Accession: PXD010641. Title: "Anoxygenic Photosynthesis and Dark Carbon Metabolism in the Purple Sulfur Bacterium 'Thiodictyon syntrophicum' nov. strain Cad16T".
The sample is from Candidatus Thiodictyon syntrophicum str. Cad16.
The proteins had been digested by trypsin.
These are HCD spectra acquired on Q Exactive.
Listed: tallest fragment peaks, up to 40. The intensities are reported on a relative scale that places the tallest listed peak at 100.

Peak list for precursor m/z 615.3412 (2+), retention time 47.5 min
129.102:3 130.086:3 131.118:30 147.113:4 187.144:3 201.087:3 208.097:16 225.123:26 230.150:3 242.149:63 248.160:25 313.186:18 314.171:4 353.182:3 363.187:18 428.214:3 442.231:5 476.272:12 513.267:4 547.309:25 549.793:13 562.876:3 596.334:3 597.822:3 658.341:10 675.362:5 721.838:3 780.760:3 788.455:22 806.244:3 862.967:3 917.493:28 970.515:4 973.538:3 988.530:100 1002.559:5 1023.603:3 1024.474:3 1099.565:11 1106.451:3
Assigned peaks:
147.113 → y1 +K
248.160 → y2 +T
363.187 → y3 +D
476.272 → y4 +L
547.309 → y5 +A
675.362 → y6 +Q
788.455 → y7 +L
917.493 → y8 +E
988.530 → y9 +A
242.149 → b2 +LQ
313.186 → b3 +A
442.231 → b4 +E
129.102 → y1-H2O
130.086 → y1-NH3
230.150 → y2-H2O
658.341 → y6-NH3
970.515 → y9-H2O
1099.565 → y10-NH3
549.793 → y10-H2O 2+
225.123 → b2-NH3
201.087 → int AE
314.171 → int AEL
428.214 → int QALD
Assignment: LQAELQALDTK (99%)
Mods: none; Elemental formula: C53H92N14O19; Calculated monoisotopic mass: 1228.6663 Da; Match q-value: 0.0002; Protein match: Efflux transporter periplasmic adaptor subunit (THSYN_13845, A0A2K8U8Q1); Organism: Candidatus Thiodictyon; Precursor neutral mass: 1228.668 Da